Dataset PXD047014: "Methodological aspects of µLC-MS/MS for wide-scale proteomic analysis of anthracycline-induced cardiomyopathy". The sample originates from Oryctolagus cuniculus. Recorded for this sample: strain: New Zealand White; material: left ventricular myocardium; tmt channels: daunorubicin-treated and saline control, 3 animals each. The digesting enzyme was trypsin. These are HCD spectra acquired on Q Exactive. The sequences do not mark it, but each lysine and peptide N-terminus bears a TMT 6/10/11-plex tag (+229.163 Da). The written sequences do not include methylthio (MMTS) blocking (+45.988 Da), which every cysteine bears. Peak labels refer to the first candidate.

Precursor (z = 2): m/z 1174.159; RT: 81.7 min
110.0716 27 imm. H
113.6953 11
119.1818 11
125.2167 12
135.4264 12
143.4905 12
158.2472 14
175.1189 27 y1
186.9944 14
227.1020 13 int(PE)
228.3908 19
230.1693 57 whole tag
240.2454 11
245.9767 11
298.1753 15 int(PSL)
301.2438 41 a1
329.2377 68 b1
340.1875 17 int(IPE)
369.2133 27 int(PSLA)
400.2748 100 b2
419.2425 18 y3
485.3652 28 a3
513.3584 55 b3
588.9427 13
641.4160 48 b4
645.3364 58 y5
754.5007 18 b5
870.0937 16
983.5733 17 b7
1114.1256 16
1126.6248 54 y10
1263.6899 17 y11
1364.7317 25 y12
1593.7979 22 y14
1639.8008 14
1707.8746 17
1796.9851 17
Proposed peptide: VAIQLNDTHPSLAIPELMR
Confidence: 99%
Lower-ranked matches: nothing close
Mods: only the fixed ones | Molecular formula: C101[13C]4H176N27[15N]O30S | Intensity explained: 77% | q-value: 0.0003 | Protein match: Glycogen phosphorylase, muscle form (PYGM, P00489) | Protein positions: 334-352 | Protein's organism: Oryctolagus cuniculus | Stretches of unproven order: N6-D7, P10-I14, P15-E16, L17-M18